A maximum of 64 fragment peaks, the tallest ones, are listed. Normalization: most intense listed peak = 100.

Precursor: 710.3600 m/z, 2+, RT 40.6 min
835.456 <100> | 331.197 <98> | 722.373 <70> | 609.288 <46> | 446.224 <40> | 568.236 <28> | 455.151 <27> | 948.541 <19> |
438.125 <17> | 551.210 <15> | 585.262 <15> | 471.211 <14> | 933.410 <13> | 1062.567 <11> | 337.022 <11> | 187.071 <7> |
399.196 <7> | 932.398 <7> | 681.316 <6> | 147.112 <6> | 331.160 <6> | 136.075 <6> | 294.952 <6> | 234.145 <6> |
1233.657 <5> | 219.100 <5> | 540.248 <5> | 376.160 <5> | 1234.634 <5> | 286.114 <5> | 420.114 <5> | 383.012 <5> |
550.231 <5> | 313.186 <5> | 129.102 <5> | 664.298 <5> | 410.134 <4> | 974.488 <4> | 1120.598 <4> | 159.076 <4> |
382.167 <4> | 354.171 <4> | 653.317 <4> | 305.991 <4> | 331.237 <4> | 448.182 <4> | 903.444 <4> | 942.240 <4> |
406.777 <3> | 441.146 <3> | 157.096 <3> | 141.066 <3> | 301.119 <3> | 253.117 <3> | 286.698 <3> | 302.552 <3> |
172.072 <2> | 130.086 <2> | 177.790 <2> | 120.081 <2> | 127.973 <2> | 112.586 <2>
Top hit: GENGNIILYDPSK
Probability: 0.99
Alternatives: none
Precursor mass error: +0.9 ppm
Explained intensity: 71%
Organism: Homo sapiens
Measured neutral mass: 1418.705 Da
Residues the ladder does not order: G1-E2, N3-N5
Peak annotations:
835.456 <100> (y7) | 331.197 <98> (y3) | 722.373 <70> (y6) | 609.288 <46> (y5) | 446.224 <40> (y4) | 568.236 <28> (b6-NH3) | 455.151 <27> (b5-NH3) | 948.541 <19> (y8) |
438.125 <17> (unassigned) | 551.210 <15> (unassigned) | 585.262 <15> (b6) | 471.211 <14> (unassigned) | 933.410 <13> (unassigned) | 1062.567 <11> (unassigned) | 337.022 <11> (unassigned) | 187.071 <7> (b2) |
399.196 <7> (int(NGNI)) | 932.398 <7> (unassigned) | 681.316 <6> (b7-NH3) | 147.112 <6> (y1) | 331.160 <6> (unassigned) | 136.075 <6> (imm. Y) | 294.952 <6> (unassigned) | 234.145 <6> (y2) |
1233.657 <5> (y11) | 219.100 <5> (unassigned) | 540.248 <5> (unassigned) | 376.160 <5> (unassigned) | 1234.634 <5> (unassigned) | 286.114 <5> (int(NGN)) | 420.114 <5> (unassigned) | 383.012 <5> (unassigned) |
550.231 <5> (unassigned) | 313.186 <5> (y3-H2O) | 129.102 <5> (y1-H2O) | 664.298 <5> (unassigned) | 410.134 <4> (unassigned) | 974.488 <4> (b9) | 1120.598 <4> (unassigned) | 159.076 <4> (a2) |
382.167 <4> (unassigned) | 354.171 <4> (unassigned) | 653.317 <4> (unassigned) | 305.991 <4> (unassigned) | 331.237 <4> (unassigned) | 448.182 <4> (unassigned) | 903.444 <4> (unassigned) | 942.240 <4> (unassigned) |
406.777 <3> (unassigned) | 441.146 <3> (unassigned) | 157.096 <3> (unassigned) | 141.066 <3> (unassigned) | 301.119 <3> (unassigned) | 253.117 <3> (unassigned) | 286.698 <3> (unassigned) | 302.552 <3> (unassigned) |
172.072 <2> (int(NG)) | 130.086 <2> (y1-NH3) | 177.790 <2> (unassigned) | 120.081 <2> (unassigned) | 127.973 <2> (unassigned) | 112.586 <2> (unassigned)

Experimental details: Taxon: Homo sapiens. Precursors were fragmented using HCD.